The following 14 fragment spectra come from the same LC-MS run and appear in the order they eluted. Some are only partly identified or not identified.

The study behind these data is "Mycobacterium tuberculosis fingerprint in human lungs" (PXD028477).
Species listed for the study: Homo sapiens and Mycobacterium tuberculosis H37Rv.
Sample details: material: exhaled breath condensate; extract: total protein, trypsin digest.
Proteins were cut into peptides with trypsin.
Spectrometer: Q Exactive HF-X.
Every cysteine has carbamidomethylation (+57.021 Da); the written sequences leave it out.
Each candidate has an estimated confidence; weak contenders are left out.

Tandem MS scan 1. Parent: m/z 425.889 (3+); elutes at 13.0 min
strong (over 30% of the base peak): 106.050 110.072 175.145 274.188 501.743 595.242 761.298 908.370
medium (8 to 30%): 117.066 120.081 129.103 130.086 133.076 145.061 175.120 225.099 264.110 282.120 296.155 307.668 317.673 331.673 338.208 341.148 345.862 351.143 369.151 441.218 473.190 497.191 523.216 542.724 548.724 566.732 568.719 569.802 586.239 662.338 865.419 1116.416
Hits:
1. HERPAAPQDVR - 0.99
Backbone bonds with an ion: 5 of 10
Order not fixed by the main ion series: E2-A5, P7-D9
Peak labels: 175.120 y1 +R | 274.188 y2 +V | 307.668 y5++ +PQD | 569.802 y10++ | 296.155 b5++ | 662.338 b6 +A | 331.673 b6++ | 501.743 b9++ +PQD | 341.148 internal PQD | 110.072 immonium H

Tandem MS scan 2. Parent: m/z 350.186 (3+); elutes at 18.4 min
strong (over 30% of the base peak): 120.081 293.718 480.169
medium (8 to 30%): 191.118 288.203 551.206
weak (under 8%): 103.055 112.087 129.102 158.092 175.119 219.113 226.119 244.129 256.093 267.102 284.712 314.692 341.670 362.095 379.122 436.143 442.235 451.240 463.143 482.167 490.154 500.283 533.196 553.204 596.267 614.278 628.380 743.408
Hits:
1. FGTDKPDLR - 0.99
Backbone bonds with an ion: 6 of 8
Order not fixed by the main ion series: G2-T3, P6-D7
Peak labels: 175.119 y1 +R | 288.203 y2 +L | 500.283 y4 +PD | 628.380 y5 +K | 314.692 y5++ | 743.408 y6 +D | 451.240 y8++ +GT | 158.092 y1-NH3 | 442.235 y8-H2O++ | 244.129 internal DK | 112.087 immonium R-NH3 | 120.081 immonium F

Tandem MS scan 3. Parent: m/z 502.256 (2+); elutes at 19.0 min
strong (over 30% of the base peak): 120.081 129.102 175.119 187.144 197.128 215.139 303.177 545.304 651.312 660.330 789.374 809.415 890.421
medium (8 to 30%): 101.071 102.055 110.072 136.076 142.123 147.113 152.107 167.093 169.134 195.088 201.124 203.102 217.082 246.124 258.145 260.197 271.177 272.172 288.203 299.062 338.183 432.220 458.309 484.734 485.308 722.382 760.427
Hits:
1. LTEDLEQR - 0.99
Backbone bonds with an ion: 7 of 7
Order not fixed by the main ion series: none
Peak labels: 175.119 y1 +R | 303.177 y2 +Q | 432.220 y3 +E | 545.304 y4 +L | 660.330 y5 +D | 789.374 y6 +E | 890.421 y7 +T | 215.139 b2 +LT | 197.128 b2-H2O | 187.144 a2 | 101.071 immonium Q | 102.055 immonium E

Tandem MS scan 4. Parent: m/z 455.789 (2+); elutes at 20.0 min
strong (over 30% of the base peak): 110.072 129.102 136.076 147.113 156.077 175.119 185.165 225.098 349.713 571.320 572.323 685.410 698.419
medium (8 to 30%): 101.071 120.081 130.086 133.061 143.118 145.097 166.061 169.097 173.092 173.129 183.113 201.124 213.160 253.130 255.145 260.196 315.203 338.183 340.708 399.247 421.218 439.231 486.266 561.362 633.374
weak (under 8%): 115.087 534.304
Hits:
1. IVHSITIK - 0.98
Backbone bonds with an ion: 5 of 7
Order not fixed by the main ion series: S4-T6
Peak labels: 147.113 y1 +K | 260.196 y2 +I | 561.362 y5 +SIT | 698.419 y6 +H | 349.713 y6++ | 399.247 y7++ +V | 213.160 b2 +IV | 129.102 y1-H2O | 130.086 y1-NH3 | 340.708 y6-H2O++ | 633.374 b6-H2O | 185.165 a2 | 338.183 internal HSI | 439.231 internal HSIT | 110.072 immonium H

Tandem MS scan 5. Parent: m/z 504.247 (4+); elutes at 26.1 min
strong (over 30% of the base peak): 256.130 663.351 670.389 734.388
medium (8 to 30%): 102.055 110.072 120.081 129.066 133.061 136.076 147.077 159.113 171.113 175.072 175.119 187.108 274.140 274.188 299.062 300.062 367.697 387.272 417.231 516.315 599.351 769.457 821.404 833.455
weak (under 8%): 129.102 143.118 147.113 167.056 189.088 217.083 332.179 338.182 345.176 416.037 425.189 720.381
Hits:
1. SERPAFELHYPHM[+15.9949]VER - 0.60
Peak labels: 175.119 y1 +R | 821.404 y13++ | 217.083 b2 +SE | 720.381 y6-CH4SO | 189.088 a2 | 102.055 immonium E | 110.072 immonium H | 120.081 immonium F | 136.076 immonium Y
Probably co-isolated: SSVAM[+15.9949]ELVR (2+, m/z 504.26): 175.072 b2 | 274.140 b3 | 274.188 y2 | 345.176 b4 | 387.272 y3 | 516.315 y4 | 663.351 y5 | 734.388 y6 | 833.455 y7

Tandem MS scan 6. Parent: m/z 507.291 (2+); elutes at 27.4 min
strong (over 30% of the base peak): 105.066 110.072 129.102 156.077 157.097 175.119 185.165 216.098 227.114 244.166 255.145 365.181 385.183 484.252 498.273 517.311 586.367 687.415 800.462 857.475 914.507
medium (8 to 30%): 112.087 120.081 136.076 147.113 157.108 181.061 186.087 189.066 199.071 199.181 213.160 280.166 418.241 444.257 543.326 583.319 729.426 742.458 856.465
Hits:
1. VGDGVQVLAR - 0.99
Backbone bonds with an ion: 5 of 9
Order not fixed by the main ion series: G4-V5, Q6-A9
Peak labels: 175.119 y1 +R | 586.367 y5 | 742.458 y7 +GV | 914.507 y9 +GD | 157.097 b2 +VG | 157.108 y1-H2O | 129.102 a2 | 112.087 immonium R-NH3

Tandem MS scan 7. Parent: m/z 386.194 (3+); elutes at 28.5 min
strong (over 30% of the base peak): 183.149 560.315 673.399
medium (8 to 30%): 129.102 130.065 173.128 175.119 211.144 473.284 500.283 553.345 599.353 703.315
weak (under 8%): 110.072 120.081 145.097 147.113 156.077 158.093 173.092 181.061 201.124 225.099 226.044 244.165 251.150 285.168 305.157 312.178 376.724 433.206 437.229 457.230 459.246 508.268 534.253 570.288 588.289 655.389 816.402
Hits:
1. QNPLDEFHR at M+1 - 0.90
Backbone bonds with an ion: 7 of 8
Order not fixed by the main ion series: Q1-N2
Peak labels: 175.119 y1 +R | 312.178 y2 +H | 459.246 y3 +F | 588.289 y4 +E | 703.315 y5 +D | 816.402 y6 +L | 457.230 y7++ +P | 305.157 y7+++ | 158.093 y1-NH3 | 225.099 b2-H2O | 110.072 immonium H | 120.081 immonium F

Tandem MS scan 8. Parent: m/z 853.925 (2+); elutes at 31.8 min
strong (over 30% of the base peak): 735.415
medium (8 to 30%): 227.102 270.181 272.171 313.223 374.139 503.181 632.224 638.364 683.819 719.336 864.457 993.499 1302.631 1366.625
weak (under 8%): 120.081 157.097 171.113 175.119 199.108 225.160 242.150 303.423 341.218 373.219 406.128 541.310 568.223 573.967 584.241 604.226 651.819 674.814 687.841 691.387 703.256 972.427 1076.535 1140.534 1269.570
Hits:
1. VGLAPEM[+15.9949]EEPPPATPR - 0.99
Backbone bonds with an ion: 13 of 15
Order not fixed by the main ion series: V1-G2, P12-A13
Peak labels: 175.119 y1 +R | 272.171 y2 +P | 373.219 y3 +T | 541.310 y5 +PA | 638.364 y6 +P | 735.415 y7 +P | 864.457 y8 +E | 993.499 y9 +E | 1140.534 y10 +M[+15.9949] | 1269.570 y11 +E | 1366.625 y12 +P | 683.819 y12++ | 719.336 y13++ +A | 157.097 b2 +VG | 270.181 b3 +L | 341.218 b4 +A | 972.427 b9 | 1076.535 y10-CH4SO | 1302.631 y12-CH4SO | 651.819 y12-CH4SO++ | 674.814 y12-H2O++ | 313.223 a4 | 171.113 internal GL | 199.108 internal TP | 227.102 internal PE | 242.150 internal GLA | 374.139 internal PEM[+15.9949] | 406.128 internal EM[+15.9949]E | 503.181 internal PEM[+15.9949]E | 632.224 internal PEM[+15.9949]EE

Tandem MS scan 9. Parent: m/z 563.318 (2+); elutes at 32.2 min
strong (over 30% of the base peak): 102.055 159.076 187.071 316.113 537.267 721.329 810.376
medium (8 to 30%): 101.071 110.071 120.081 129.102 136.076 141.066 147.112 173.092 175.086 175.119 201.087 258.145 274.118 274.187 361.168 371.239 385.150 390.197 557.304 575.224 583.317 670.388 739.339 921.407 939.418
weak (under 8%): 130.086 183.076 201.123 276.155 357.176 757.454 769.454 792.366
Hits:
1. VEQLVPADVR - 0.85
Backbone bonds with an ion: 4 of 9
Order not fixed by the main ion series: V1-Q3, L4-V5, P6-D8
Peak labels: 175.119 y1 +R | 274.187 y2 +V | 557.304 y5 +PAD | 769.454 y7 +LV | 357.176 b3 +VEQ | 201.123 a2 | 101.071 immonium Q | 102.055 immonium E

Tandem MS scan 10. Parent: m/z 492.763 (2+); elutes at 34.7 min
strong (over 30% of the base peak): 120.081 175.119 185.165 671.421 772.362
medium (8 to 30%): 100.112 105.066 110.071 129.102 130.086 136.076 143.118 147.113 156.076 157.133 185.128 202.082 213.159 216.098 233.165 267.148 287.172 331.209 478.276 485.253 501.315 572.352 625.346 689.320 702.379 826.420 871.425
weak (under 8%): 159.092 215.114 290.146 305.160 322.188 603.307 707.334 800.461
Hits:
1. IVGTEYFR - 0.99
Backbone bonds with an ion: 5 of 7
Order not fixed by the main ion series: G3-E5
Peak labels: 175.119 y1 +R | 322.188 y2 +F | 485.253 y3 +Y | 772.362 y6 +GTE | 871.425 y7 +V | 213.159 b2 +IV | 305.160 y2-NH3 | 185.165 a2 | 120.081 immonium F | 136.076 immonium Y

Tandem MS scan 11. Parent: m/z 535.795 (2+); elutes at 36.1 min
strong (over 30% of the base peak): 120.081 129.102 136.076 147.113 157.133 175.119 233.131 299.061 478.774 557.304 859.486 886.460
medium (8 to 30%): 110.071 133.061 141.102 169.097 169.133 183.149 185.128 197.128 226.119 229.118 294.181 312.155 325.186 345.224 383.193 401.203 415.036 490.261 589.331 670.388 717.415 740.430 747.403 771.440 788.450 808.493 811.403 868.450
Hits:
1. ALDTLPDAVR - 0.99
Backbone bonds with an ion: 6 of 9
Order not fixed by the main ion series: A1-L2, P6-D7, A8-V9
Peak labels: 175.119 y1 +R | 345.224 y3 +AV | 557.304 y5 +PD | 670.388 y6 +L | 771.440 y7 +T | 886.460 y8 +D | 185.128 b2 +AL | 401.203 b4 +DT | 868.450 y8-H2O | 383.193 b4-H2O | 157.133 a2

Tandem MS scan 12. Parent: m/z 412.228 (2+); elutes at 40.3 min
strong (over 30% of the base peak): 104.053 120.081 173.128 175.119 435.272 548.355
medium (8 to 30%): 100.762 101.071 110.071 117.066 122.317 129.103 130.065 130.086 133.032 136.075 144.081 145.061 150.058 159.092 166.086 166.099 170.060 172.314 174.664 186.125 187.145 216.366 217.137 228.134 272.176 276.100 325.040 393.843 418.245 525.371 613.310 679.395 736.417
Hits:
1. SGMIFIR - 0.99
Backbone bonds with an ion: 5 of 6
Order not fixed by the main ion series: F5-I6
Peak labels: 175.119 y1 +R | 435.272 y3 +FI | 548.355 y4 +I | 679.395 y5 +M | 736.417 y6 +G | 145.061 b2 +SG | 276.100 b3 +M | 418.245 y3-NH3 | 117.066 a2 | 104.053 immonium M | 120.081 immonium F

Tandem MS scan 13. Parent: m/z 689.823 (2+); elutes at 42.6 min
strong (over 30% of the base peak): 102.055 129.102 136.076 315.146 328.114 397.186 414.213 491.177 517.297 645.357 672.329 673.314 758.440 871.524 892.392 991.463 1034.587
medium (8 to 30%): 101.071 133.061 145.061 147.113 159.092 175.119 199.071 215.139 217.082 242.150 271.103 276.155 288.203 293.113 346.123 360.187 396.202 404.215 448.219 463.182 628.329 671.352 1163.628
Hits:
1. SGSGVVGNSWWDK - 0.90
Backbone bonds with an ion: 5 of 12
Order not fixed by the main ion series: S1-G2, S3-V5, G7-W10, W11-D12
Peak labels: 147.113 y1 +K | 448.219 y3 +WD | 892.392 y7 | 991.463 y8 +V | 145.061 b2 +SG | 129.102 y1-H2O | 271.103 b4-H2O | 159.092 immonium W
Probably co-isolated: ESEYLLQLQEK (2+, m/z 690.36): 217.082 b2 | 276.155 y2 | 346.123 b3 | 404.215 y3 | 517.297 y4 | 645.357 y5 | 758.440 y6 | 871.524 y7 | 1034.587 y8 | 1163.628 y9

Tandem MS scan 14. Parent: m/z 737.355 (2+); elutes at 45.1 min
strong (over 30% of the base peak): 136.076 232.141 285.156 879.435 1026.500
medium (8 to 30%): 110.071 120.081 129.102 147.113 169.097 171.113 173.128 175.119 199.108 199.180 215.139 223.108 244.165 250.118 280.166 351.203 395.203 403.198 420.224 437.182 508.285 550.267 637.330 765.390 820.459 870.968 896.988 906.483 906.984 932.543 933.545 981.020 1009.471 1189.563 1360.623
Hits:
1. LGNYFNQELYGR - 0.90
Backbone bonds with an ion: 11 of 11
Order not fixed by the main ion series: none
Peak labels: 175.119 y1 +R | 232.141 y2 +G | 395.203 y3 +Y | 508.285 y4 +L | 637.330 y5 +E | 765.390 y6 +Q | 879.435 y7 +N | 1026.500 y8 +F | 1189.563 y9 +Y | 1360.623 y11 +GN | 171.113 b2 +LG | 285.156 b3 +N | 1009.471 y8-NH3 | 120.081 immonium F | 136.076 immonium Y